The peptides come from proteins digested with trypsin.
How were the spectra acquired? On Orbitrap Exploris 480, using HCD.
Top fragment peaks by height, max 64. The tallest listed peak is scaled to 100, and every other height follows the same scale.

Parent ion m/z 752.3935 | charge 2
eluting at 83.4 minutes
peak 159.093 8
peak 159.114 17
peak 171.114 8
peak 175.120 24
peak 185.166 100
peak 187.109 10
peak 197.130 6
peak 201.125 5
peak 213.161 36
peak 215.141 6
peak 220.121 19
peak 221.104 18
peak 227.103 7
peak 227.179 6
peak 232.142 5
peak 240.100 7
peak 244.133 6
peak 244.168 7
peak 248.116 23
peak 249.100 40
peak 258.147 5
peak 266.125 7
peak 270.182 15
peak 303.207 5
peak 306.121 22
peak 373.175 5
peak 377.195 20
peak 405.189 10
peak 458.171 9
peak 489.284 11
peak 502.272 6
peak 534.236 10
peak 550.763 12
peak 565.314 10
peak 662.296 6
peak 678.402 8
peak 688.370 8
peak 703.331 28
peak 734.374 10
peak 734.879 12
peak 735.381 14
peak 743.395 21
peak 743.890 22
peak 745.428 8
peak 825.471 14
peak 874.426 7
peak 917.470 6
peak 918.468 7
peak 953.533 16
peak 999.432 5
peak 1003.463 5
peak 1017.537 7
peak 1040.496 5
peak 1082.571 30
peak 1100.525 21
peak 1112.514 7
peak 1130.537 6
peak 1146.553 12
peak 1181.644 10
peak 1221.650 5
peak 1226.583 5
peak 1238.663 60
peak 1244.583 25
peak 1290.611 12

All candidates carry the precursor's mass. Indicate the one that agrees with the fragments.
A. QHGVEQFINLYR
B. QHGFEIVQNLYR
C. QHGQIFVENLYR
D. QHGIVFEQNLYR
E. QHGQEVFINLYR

A

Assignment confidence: 0.99
Assignments:
  1238.66 y10
  249.10 b2-NH3
  1082.57 y8
  175.12 y1
  248.12 b2-H2O
  743.89 precursor-NH3++
  306.12 b3-NH3
  743.40 precursor-H2O++
  953.53 y7
  825.47 y6
  565.31 y4
  1181.64 y9
  534.24 b5-NH3
  405.19 b4-NH3
  688.37 y11++
  678.40 y5
  266.13 b2
  662.30 b6-NH3
  1221.65 y10-NH3